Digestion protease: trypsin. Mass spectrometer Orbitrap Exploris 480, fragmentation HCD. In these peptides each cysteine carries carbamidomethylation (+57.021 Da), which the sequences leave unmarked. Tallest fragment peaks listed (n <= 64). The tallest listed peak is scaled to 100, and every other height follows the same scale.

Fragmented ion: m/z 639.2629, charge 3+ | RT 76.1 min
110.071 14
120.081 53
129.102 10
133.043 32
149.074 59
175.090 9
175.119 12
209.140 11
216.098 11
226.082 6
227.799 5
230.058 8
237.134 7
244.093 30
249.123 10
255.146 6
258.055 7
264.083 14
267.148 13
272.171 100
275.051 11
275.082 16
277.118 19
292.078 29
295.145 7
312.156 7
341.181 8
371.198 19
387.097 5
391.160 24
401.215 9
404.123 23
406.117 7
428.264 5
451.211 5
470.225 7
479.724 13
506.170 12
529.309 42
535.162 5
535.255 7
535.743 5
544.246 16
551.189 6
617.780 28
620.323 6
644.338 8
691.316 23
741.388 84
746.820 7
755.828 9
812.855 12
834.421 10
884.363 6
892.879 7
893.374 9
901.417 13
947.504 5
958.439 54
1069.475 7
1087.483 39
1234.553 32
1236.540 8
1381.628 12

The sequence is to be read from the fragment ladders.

Charge 3+ and m/z 639.2629 put the neutral mass of the precursor at 1914.767 Da.

y series, C-terminal end first, starting from the mass of water plus a proton (19.018):
y1 175.119: +156.101 = R
y2 272.171: +97.052 = P
y3 401.215: +129.044 = E
y4 529.309: +128.094 = K
y5 644.338: +115.029 = D
y6 741.388: +97.050 = P
y7 901.417: +160.029 = C(+57.02)
y8 958.439: +57.022 = G
y9 1087.483: +129.044 = E
y10 1234.553: +147.070 = F
y11 1381.628: +147.075 = F
Last y ion to whole peptide (MH+): 534.15 = a gap of unknown composition

b ions: N-terminus first, starting mass one proton (1.007):
b2 292.078: +291.071 = a gap that may be C(+57.02) + M (this step gives no order)
b3 406.117: +114.039 = N
b4 535.162: +129.045 = E

That gives (291.071 Da)NEFFEGCPDKEPR; these steps do not settle the rest.

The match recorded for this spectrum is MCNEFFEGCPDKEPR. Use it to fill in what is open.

291.071: MC(cam), 291.071 by calculation
Whole peptide: calculated 1914.770 Da, measured 1914.767.

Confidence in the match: 0.99
Assignments: 120.081 = imm. F, 133.043 = imm. C(cam), 175.119 = y1+, 216.098 = internal NE-CO, 226.082 = internal NE-H2O, 244.093 = internal NE, 249.123 = internal EF-CO, 255.146 = y2-NH3+, 264.083 = a2+, 267.148 = internal FF-CO, 272.171 = y2+, 275.082 = internal CN, 277.118 = internal EF, 292.078 = b2+, 295.145 = internal FF, 341.181 = internal PDK, 371.198 = y6++, 391.160 = internal NEF, 401.215 = y3+, 404.123 = internal CNE, 406.117 = b3+, 451.211 = y7++, 470.225 = internal PDKE, 479.724 = y8++, 529.309 = y4+, 535.162 = b4+, 544.246 = y9++, 551.189 = internal CNEF, 617.780 = y10++, 644.338 = y5+, 691.316 = y11++, 741.388 = y6+, 746.820 = y12-H2O++, 755.828 = y12++, 812.855 = y13++, 884.363 = y14-NH3++, 892.879 = y14++, 893.374 = y14++ 13C, 901.417 = y7+, 958.439 = y8+, 1069.475 = y9-H2O+, 1087.483 = y9+, 1234.553 = y10+, 1381.628 = y11+